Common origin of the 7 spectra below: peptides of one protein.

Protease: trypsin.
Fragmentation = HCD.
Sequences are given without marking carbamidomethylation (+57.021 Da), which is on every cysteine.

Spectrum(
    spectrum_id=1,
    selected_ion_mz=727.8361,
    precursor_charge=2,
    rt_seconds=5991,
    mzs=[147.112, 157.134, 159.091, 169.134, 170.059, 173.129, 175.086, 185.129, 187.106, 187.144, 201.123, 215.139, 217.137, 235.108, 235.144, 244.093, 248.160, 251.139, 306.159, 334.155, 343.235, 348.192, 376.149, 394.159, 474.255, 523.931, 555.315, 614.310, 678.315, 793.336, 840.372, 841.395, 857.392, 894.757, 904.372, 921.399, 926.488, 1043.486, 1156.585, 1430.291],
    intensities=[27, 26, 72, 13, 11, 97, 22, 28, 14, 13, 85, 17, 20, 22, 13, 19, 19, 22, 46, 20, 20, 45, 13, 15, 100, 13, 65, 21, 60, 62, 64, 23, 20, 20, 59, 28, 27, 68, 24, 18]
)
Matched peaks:
y4	474.255
a2	173.129
b2	201.123
immonium W	159.091
y7	793.336
y6	678.315
y8-NH3	904.372
FW-CO internal	306.159
b3	348.192
y8	921.399
y1	147.112
y6-CH4SO	614.310
FW internal	334.155
y2	248.160
QD internal	244.093
Suggested sequence: SLFWQDGM[+15.9949]PETK
Confidence in the match: 99%

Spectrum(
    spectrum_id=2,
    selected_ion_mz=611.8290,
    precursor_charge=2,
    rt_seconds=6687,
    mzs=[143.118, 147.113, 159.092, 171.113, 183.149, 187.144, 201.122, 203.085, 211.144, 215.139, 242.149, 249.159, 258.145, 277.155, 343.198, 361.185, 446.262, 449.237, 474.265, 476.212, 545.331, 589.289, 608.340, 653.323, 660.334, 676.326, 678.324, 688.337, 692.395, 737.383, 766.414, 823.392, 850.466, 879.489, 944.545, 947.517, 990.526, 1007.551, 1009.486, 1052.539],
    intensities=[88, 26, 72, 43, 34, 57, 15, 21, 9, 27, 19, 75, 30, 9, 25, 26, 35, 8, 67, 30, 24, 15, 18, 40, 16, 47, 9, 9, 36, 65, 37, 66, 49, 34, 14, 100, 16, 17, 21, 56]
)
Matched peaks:
a2	143.118
immonium W	159.092
y9	1052.539
b2	171.113
y6	692.395
y4	446.262
b3	258.145
y1	147.113
y5	545.331
b6	678.324
Suggested sequence: AVSSWFVAVEK
Confidence in the match: 99%
Likely also present: LYPLENSFIK/2 at m/z 612.34, with b2 277.155, y5 608.340, y6 737.383, y7 850.466, y8 947.517

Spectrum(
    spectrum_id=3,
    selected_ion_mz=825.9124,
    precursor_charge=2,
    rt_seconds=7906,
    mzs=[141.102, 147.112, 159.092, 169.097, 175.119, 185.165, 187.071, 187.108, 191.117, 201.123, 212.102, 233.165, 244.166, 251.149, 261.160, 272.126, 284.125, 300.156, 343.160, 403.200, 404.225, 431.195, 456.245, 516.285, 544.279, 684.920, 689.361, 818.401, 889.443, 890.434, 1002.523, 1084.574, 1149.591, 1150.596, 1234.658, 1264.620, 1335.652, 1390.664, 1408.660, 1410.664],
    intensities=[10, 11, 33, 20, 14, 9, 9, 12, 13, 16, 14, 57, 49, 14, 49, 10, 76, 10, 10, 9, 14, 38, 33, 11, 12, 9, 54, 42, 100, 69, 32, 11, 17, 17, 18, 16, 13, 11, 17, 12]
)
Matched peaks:
y8	889.443
PAD internal	284.125
y6	689.361
y7	818.401
FPAD internal	431.195
y9	1002.523
y10 isotope	1150.596
y10	1149.591
y11	1264.620
y1	175.119
y3	404.225
y12	1335.652
a2	191.117
PADFI internal	544.279
EGL internal	300.156
Suggested sequence: AFPADFIAEGLDQTR
Confidence in the match: 99%

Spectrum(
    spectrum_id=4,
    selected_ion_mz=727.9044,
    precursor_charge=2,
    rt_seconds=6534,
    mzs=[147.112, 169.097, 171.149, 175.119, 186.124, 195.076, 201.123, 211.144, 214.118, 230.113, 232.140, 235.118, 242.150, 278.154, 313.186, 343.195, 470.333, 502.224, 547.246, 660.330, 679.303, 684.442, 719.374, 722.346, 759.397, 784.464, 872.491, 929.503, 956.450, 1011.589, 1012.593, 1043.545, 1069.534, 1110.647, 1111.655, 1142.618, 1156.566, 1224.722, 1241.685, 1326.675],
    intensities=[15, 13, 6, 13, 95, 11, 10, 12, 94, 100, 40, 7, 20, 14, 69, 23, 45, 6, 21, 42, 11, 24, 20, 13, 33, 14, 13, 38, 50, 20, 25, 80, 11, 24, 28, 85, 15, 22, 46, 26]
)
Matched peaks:
a2	186.124
b2	214.118
y11	1142.618
y10	1043.545
b3	313.186
y12	1241.685
y6	660.330
y2	232.140
y9	929.503
y7	759.397
y5	547.246
y1	175.119
Suggested sequence: NVVVNGLVLAEDGR
Confidence in the match: 99%

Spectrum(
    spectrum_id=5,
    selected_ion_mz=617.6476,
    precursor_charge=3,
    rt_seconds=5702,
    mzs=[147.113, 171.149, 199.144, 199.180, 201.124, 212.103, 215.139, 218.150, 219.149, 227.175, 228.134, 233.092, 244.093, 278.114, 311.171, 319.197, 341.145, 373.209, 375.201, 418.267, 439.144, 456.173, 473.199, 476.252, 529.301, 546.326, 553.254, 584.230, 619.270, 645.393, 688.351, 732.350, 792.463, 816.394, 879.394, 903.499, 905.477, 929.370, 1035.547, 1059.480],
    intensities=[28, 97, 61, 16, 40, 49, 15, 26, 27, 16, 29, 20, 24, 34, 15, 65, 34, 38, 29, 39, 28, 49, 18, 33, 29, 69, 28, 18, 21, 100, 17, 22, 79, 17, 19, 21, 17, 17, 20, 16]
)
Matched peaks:
y6	645.393
a2	171.149
y7	792.463
y5	546.326
y3	319.197
b2	199.144
NP internal	212.103
PNED internal	456.173
y2-NH3	201.124
y4	418.267
PNE internal	341.145
YN internal	278.114
b4	476.252
y5-NH3	529.301
VQ internal	228.134
QFV internal	375.201
y1	147.113
y2	218.150
NE internal	244.093
y8-NH3	903.499
y9	1035.547
PNEDQ internal	584.230
b7	816.394
y12^2+	688.351
b9	1059.480
Suggested sequence: VVYNPNEDQFVQVTAK
Confidence in the match: 99%

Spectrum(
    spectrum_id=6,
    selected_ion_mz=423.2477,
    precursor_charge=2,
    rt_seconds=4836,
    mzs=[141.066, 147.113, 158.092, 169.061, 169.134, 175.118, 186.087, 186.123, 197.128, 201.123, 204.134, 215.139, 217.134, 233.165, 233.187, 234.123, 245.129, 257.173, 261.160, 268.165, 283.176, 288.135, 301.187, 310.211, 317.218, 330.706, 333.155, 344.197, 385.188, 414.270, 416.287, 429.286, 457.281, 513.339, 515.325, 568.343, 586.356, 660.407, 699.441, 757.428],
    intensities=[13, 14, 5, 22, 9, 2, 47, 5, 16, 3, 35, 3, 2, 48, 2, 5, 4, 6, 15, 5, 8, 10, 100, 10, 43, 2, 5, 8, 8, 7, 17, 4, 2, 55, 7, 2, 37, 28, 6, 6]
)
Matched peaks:
y5	513.339
b2	186.087
y3	317.218
y2	204.134
y6	660.407
b2-NH3	169.061
y4	416.287
PV internal	197.128
y1	147.113
PVL internal	310.211
PV-CO internal	169.134
FPV internal	344.197
y7-NH3	757.428
y5^2+	257.173
y2-H2O	186.123
a2	158.092
b3	333.155
FP internal	245.129
y6^2+	330.706
FPVL internal	457.281
FP-CO internal	217.134
Suggested sequence: ANFPVLGK
Confidence in the match: 99%
Likely also present: FLATLPGK/2 at m/z 423.76, with b2 261.160, y3 301.187, y4 414.270, y6 586.356, y7 699.441

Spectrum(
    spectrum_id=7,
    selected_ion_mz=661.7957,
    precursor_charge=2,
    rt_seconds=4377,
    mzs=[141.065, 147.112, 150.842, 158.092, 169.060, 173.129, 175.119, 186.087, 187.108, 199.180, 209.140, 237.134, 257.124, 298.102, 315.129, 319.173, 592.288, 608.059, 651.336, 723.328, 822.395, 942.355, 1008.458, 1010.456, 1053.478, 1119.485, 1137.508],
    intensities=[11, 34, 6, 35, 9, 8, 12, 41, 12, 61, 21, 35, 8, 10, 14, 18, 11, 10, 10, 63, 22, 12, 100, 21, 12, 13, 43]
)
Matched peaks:
y9	1008.458
y6	723.328
y10	1137.508
b2	186.087
a2	158.092
y7	822.395
y3	319.173
b3	315.129
y10-H2O	1119.485
y1	175.119
y5	592.288
b3-NH3	298.102
b2-NH3	169.060
Suggested sequence: NAEGEVMCIGSR
Confidence in the match: 99%

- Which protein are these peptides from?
  Isoleucine--tRNA ligase (ileS, Q6MKX0, Bdellovibrio bacteriovorus).

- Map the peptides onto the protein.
  AVSSWFVAVEK (415-425), NAEGEVMCIGSR (476-487), AFPADFIAEGLDQTR (554-568), NVVVNGLVLAEDGR (589-602), SLFWQDGMPETK (736-747), VVYNPNEDQFVQVTAK (869-884), ANFPVLGK (885-892).

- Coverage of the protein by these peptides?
  Coverage: 88 of 1056 residues, 8%.